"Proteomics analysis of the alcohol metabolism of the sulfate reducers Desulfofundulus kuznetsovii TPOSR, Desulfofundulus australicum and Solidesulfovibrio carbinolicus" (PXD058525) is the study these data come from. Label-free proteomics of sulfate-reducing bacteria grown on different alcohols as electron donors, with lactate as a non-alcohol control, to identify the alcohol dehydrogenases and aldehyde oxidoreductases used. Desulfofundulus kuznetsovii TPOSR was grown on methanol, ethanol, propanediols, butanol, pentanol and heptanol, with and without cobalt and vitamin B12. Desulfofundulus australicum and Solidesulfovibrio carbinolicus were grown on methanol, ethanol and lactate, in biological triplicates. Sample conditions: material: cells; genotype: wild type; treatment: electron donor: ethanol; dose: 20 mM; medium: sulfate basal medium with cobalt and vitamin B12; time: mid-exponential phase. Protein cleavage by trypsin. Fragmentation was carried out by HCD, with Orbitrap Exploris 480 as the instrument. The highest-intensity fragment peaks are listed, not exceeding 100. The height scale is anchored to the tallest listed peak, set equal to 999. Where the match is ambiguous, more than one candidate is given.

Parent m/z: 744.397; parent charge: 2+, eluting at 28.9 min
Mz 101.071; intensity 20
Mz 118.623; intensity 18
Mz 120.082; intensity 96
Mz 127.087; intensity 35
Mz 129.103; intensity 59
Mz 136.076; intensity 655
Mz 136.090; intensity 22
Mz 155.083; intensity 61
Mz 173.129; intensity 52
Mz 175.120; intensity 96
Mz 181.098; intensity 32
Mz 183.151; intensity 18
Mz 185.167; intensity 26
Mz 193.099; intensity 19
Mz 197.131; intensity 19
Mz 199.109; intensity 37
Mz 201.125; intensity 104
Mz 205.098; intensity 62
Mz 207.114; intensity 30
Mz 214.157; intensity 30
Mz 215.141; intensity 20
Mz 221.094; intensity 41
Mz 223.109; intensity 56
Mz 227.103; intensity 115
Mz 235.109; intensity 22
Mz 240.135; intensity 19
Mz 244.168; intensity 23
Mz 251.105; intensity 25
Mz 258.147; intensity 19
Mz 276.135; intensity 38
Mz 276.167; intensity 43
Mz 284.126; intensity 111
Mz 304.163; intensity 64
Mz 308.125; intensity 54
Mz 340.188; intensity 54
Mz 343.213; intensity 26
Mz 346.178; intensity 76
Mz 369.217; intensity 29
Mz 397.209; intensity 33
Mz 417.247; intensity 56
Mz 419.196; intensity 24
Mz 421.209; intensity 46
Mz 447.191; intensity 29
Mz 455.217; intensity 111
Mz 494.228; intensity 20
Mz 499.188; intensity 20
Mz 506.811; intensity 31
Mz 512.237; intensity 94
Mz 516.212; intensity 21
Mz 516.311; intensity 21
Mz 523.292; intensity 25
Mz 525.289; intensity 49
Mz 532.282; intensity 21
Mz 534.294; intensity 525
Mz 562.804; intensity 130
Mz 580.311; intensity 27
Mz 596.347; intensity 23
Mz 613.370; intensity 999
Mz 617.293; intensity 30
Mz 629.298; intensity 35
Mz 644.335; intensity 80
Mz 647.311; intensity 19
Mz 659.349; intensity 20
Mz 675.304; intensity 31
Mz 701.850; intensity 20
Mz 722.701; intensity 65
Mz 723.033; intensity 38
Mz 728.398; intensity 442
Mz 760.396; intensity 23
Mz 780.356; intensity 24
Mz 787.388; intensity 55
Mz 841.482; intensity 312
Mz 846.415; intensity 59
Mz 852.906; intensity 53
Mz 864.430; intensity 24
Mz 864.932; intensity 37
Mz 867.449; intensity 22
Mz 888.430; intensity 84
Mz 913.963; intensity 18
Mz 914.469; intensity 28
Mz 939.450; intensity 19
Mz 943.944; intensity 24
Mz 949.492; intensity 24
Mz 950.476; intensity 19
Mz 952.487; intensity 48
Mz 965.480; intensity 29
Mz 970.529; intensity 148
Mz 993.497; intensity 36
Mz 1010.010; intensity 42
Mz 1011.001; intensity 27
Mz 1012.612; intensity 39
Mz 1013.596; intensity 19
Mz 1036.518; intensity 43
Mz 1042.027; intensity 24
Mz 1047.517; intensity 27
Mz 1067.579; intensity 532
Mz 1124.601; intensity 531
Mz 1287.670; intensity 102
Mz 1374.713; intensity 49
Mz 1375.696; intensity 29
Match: LSYGPELDPVIER, 99%
Elemental formula: C67H106N16O22
Monoisotopic mass: 1486.7668 Da
Explained intensity: 75%
Bonds covered: 12 of 12
Order not fixed by the main ion series: none
Annotated peaks:
* 127.087 = GP-CO internal
* 136.076 = immonium Y
* 155.083 = GP internal
* 173.129 = a2
* 175.120 = y1
* 193.099 = YG-CO internal
* 197.131 = PV internal
* 199.109 = PE-CO internal
* 201.125 = b2
* 221.094 = YG internal
* 223.109 = SY-CO internal
* 227.103 = PE internal
* 251.105 = SY internal
* 284.126 = GPE internal
* 304.163 = y2
* 308.125 = SYG internal
* 340.188 = PEL internal
* 346.178 = b3-H2O
* 397.209 = GPEL internal
* 417.247 = y3
* 421.209 = b4
* 447.191 = YGPE internal
* 455.217 = PELD internal
* 516.311 = y4
* 525.289 = y9-H2O++
* 534.294 = y9++
* 562.804 = y10++
* 596.347 = y5-NH3
* 613.370 = y5
* 629.298 = b6-H2O
* 644.335 = y11++
* 647.311 = b6
* 728.398 = y6
* 760.396 = b7
* 841.482 = y7
* 970.529 = y8
* 1067.579 = y9
* 1124.601 = y10
* 1287.670 = y11
* 1374.713 = y12